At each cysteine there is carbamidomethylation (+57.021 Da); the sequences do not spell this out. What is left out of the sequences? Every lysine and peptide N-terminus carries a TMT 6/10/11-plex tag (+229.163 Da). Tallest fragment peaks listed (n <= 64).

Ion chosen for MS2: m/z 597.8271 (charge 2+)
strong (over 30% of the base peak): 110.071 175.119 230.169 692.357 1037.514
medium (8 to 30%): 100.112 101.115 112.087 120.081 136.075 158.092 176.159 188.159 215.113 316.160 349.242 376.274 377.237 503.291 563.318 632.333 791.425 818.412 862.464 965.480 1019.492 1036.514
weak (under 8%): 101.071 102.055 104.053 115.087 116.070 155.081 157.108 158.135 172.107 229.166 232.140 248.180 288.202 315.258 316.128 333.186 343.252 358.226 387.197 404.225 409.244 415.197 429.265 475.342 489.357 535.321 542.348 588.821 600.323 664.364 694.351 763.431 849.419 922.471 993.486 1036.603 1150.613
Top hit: FWEVATGR (prob. 99%)
Modified residues: only the fixed ones | Precursor mass error: +0.0 ppm | Explained intensity: 56% | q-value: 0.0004 | Protein match: BOP1 N-terminal domain-containing protein (NEMVEDRAFT_v1g111097, A7SAP6) | Taxon: Nematostella vectensis | Precursor neutral mass: 1193.640 Da | Order taken from the database: none
Peak labels: y1 at 175.119, y2 at 232.140, y3 at 333.186, y4 at 404.225, y5 at 503.291, y6 at 632.333, y7 at 818.412, b1 at 377.237, b2 at 563.318, b3 at 692.357, b4 at 791.425, b5 at 862.464, y1-H2O at 157.108, y1-NH3 at 158.092, y2-NH3 at 215.113, y3-NH3 at 316.160, y4-NH3 at 387.197, a1 at 349.242, a2 at 535.321, a3 at 664.364, a4 at 763.431, parent-H2O(2+) at 588.821, internal-WE at 316.128, internal-WEV at 415.197, imm. E at 102.055, imm. R-NH3 at 112.087, imm. F at 120.081, whole tag at 230.169

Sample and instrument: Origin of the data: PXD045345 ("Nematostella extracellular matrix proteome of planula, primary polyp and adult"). Origin (species): Nematostella vectensis. The proteins underwent trypsin digestion. Instrument of acquisition: Q Exactive.